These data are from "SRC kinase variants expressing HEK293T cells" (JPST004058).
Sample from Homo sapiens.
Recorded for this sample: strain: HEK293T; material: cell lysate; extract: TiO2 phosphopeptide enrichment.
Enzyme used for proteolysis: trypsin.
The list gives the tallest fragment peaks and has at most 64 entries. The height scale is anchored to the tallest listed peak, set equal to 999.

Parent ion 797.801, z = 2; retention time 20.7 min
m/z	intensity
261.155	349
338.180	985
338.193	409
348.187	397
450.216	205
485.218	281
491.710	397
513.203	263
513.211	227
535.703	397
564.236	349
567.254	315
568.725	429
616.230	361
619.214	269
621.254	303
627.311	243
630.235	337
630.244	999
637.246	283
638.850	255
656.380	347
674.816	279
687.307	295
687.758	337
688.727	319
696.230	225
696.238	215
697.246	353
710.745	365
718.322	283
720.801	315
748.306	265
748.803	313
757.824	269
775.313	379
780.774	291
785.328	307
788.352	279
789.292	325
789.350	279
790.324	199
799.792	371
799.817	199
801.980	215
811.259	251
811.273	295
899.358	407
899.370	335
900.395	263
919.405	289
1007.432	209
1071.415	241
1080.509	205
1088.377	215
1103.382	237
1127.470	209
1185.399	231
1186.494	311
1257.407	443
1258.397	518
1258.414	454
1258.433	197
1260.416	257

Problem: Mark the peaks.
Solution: y2 (338.180), y8^2+ (630.244), y9^2+ (687.758), y4 (696.238), b10^2+ (710.745), precursor-H3PO4^2+ (748.803), precursor-NH3^2+ (789.292), y5 (811.273), b7 (899.358), y7 (1103.382), b9 (1257.407), b9 13C (1258.414)

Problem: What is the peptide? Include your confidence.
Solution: GYDRYEDY(+79.97)DYR
Posterior probability: 99%

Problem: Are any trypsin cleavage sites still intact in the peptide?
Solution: 1 left uncut: after R4.

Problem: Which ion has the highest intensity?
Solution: Peak m/z 630.244 -> y8^2+: the last 8 residues (RYEDYDYR), charge 2+.

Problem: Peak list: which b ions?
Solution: b7, b9 and b10.